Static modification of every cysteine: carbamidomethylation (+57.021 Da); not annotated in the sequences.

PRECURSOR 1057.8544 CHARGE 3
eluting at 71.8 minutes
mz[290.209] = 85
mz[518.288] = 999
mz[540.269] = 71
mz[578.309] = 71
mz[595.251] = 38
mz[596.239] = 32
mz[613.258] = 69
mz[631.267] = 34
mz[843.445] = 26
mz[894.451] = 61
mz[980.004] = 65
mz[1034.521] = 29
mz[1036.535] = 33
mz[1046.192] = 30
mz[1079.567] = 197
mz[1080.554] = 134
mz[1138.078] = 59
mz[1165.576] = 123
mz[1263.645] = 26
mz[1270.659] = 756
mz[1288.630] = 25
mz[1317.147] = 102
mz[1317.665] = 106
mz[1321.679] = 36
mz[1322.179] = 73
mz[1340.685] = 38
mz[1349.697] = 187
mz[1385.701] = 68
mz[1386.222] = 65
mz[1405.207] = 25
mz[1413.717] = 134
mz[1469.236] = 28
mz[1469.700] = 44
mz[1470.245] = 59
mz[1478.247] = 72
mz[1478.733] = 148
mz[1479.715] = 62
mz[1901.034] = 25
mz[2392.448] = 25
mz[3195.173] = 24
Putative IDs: {"SQEGAGTPLGDSLCIQGGESLLEAQPRPFR picked at isotope +1": 0.60}
Precursor neutral mass: 3170.541 Da (M+1 peak)
Explained peaks:
| m/z | ion |
|---|---|
| 1270.659 | y_23++ |
| 1079.567 | y_19++ |
| 1349.697 | y_25++ |
| 1413.717 | y_27++ |
| 1165.576 | y_21++ |
| 1478.247 | y_28++ |
| 613.258 | b_7-H2O+ |
| 1340.685 | y_25-H2O++ |
| 631.267 | b_7+ |
| 1469.236 | y_28-H2O++ |
| 1405.207 | y_27-NH3++ |

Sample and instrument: The sample derives from Homo sapiens. Conditions of this sample: strain: U2OS; treatment: hydroxyurea; time: 2 h; extract: His10-SUMO-2 conjugate purification (denaturing). Digestion: trypsin. Precursor fragmentation: HCD.